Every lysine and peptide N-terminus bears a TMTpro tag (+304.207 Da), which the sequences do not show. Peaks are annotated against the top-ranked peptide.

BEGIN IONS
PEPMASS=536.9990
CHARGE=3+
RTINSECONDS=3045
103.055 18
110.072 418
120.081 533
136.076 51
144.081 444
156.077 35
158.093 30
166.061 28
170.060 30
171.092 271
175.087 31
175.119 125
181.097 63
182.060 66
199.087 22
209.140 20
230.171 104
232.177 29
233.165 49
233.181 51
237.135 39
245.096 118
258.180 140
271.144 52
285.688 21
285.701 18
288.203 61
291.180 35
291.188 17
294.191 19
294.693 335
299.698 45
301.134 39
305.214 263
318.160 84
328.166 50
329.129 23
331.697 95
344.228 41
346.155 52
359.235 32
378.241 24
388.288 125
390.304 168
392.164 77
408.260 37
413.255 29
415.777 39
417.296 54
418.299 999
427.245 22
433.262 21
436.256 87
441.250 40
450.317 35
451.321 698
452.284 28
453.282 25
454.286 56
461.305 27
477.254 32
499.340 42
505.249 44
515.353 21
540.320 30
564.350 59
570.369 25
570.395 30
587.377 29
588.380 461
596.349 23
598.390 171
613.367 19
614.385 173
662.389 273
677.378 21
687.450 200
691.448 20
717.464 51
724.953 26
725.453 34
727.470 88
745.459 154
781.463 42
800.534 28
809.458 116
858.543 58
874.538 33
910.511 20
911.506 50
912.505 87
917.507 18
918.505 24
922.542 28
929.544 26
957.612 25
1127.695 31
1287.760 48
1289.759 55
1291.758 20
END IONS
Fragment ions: 110.072: immonium H; 120.081: immonium F; 209.140: VH-CO internal; 237.135: VH internal; 245.096: PM(+15.99) internal; 294.693: y2++; 305.214: intact tag; 344.228: y3++; 390.304: a1; 392.164: PM(+15.99)F internal; 418.299: b1; 451.321: y1; 505.249: PM(+15.99)FI internal; 515.353: b2; 564.350: y7-CH4SO++; 570.369: y2-H2O; 588.380: y2; 596.349: y7++; 598.390: b3-CH4SO; 662.389: b3; 687.450: y3; 745.459: b4-CH4SO; 781.463: a4; 800.534: y4; 809.458: b4; 858.543: b5-CH4SO; 922.542: b5; 957.612: b6-CH4SO; 1127.695: y7-CH4SO
Candidates, best first:
* IPM(+15.99)FIVHK (secure)
Mods: oxidation on M3
Precursor error: +2.1 ppm
Intensity explained: 59%
Bond coverage: 7 of 7
Organism: Mus musculus
Precursor neutral mass: 1607.975 Da
Order not shown by the fragments: none

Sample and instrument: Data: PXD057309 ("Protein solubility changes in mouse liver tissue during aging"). The origin of the sample is Mus musculus. Liver fractions run on short gels, in-gel trypsin digestion, TMT 18-plex labelling, pooled, basic pH reverse-phase offline fractionation, nano C18 acidic LC-MS/MS (90 min) in data-dependent HCD mode. Experimental condition: run type: fraction series; material: liver; fraction: 15. The enzyme used for digestion was trypsin. Spectra were acquired by HCD fragmentation; the instrument was Orbitrap Exploris 480.